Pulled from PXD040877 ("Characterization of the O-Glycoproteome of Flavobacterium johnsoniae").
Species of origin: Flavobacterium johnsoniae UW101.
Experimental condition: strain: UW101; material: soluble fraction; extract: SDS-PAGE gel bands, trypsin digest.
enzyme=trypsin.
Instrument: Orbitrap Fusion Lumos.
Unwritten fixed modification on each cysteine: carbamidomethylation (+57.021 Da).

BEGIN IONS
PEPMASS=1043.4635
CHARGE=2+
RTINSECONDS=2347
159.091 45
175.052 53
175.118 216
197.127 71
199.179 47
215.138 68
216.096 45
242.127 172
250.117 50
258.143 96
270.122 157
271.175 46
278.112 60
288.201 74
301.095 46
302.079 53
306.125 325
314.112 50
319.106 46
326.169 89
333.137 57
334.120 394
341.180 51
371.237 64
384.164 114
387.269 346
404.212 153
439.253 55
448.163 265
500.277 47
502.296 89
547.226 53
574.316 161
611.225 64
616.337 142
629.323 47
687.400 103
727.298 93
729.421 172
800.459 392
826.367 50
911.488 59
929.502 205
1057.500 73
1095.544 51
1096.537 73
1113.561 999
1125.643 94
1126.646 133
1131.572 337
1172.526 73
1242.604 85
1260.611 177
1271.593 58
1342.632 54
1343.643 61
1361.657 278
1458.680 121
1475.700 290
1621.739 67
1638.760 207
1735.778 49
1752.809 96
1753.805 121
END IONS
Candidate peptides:
* MW(+15.99)NYNTEW(+15.99)EALNDVLR (prob. 50%)
* M(+15.99)WNYNTEW(+15.99)EALNDVLR (prob. 35%)
Organism: Flavobacterium johnsoniae
Observed mass: 2084.912 Da
Labelled peaks under the best match: 159.091 -> imm. W, 175.118 -> y1+, 216.096 -> NT internal, 250.117 -> NY-CO internal, 271.175 -> y2-NH3+, 278.112 -> NY internal, 288.201 -> y2+, 306.125 -> a2+, 334.120 -> b2+, 387.269 -> y3+, 448.163 -> b3+, 502.296 -> y4+, 611.225 -> b4+, 616.337 -> y5+, 729.421 -> y6+, 800.459 -> y7+, 911.488 -> y8-H2O+, 929.502 -> y8+, 1113.561 -> y9-H2O+, 1131.572 -> y9+, 1242.604 -> y10-H2O+, 1260.611 -> y10+, 1343.643 -> y11-H2O+, 1361.657 -> y11+, 1458.680 -> y12-NH3+, 1475.700 -> y12+, 1621.739 -> y13-NH3+, 1638.760 -> y13+, 1735.778 -> y14-NH3+, 1752.809 -> y14+, 1753.805 -> y14+ 13C